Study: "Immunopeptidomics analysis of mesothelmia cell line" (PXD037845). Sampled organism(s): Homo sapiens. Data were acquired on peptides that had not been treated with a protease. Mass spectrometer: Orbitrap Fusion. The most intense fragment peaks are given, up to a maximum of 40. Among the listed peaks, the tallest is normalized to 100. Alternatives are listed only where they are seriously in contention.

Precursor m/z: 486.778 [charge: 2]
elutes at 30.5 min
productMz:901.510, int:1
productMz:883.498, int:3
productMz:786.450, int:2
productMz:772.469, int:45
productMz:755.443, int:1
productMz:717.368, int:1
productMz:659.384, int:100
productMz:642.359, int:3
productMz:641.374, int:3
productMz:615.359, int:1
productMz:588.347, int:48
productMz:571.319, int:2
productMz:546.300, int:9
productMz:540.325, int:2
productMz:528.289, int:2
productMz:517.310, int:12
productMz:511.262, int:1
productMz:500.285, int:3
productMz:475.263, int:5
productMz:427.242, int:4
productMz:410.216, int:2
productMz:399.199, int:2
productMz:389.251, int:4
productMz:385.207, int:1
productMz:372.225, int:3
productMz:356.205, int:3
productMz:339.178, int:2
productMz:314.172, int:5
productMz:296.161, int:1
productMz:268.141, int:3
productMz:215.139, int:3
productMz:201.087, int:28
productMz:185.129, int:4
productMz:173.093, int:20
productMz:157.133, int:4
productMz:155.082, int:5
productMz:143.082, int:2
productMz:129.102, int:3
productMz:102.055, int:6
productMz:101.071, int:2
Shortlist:
1. AEIAAQRTI (confidence 0.99)
Modified residues: none
Calculated monoisotopic mass: 971.5400 Da
Intensity explained: 88%
Bond coverage: 6 of 8
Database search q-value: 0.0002
Neutral mass: 971.541 Da
Order not fixed by the main ion series: R7-I9
Explained peaks: 101.071 (immonium Q); 102.055 (immonium E); 143.082 (internal-AA); 157.133 (internal-IA-CO); 173.093 (a2); 185.129 (internal-IA); 201.087 (b2); 215.139 (y2-H2O); 296.161 (b3-H2O); 314.172 (b3); 356.205 (internal-AQR); 372.225 (y3-NH3); 385.207 (b4); 389.251 (y3); 427.242 (internal-AAQR); 500.285 (y4-NH3); 517.310 (y4); 571.319 (y5-NH3); 588.347 (y5); 641.374 (y6-H2O); 642.359 (y6-NH3); 659.384 (y6); 755.443 (y7-NH3); 772.469 (y7); 883.498 (y8-H2O); 901.510 (y8)